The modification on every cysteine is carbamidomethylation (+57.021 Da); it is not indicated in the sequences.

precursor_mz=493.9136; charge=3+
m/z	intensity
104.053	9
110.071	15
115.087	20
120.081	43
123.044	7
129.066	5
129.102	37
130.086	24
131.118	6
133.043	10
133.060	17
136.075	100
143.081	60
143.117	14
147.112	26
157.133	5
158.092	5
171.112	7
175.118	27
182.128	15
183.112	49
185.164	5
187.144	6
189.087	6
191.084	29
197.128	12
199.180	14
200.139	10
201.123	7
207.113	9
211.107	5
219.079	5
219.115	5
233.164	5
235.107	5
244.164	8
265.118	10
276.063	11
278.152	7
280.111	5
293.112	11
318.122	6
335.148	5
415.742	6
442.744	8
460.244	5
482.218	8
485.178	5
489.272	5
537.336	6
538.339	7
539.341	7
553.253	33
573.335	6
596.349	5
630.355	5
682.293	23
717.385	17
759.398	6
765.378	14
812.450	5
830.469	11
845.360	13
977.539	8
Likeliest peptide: QVDCFLSRPTEK (confidence 0.90)
Chemical formula: C63H102N18O21S
Precursor error: +0.1 ppm
Share of listed intensity explained: 24%
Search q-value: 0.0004
Source protein: Gap junction alpha-1 protein (GJA1, P17302)
Position in protein: 195-206
Observed mass: 1478.719 Da
Specificity: one end was not made by the enzyme
Fragment matches: 120.081 is immonium F | 129.102 is y1-18 | 147.112 is y1 | 130.086 is y1-17 | 717.385 is y6 | 830.469 is y7 | 200.139 is a2 | 133.043 is immonium C(cam) | 977.539 is y8 | 415.742 is y7^2 | 211.107 is b2-17 | 489.272 is y8^2 | 485.178 is b4-18 | 630.355 is y5

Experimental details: The sample was prepared from Homo sapiens. Recorded for this sample: material: brain-derived extracellular vesicles (prefrontal cortex, post-mortem); clinical group: Alzheimer's disease; extract: enriched-large extracellular vesicles; brain dissociation enzyme: collagenase. For digestion, trypsin was used. Fragmentation was carried out by HCD, with Q Exactive as the instrument.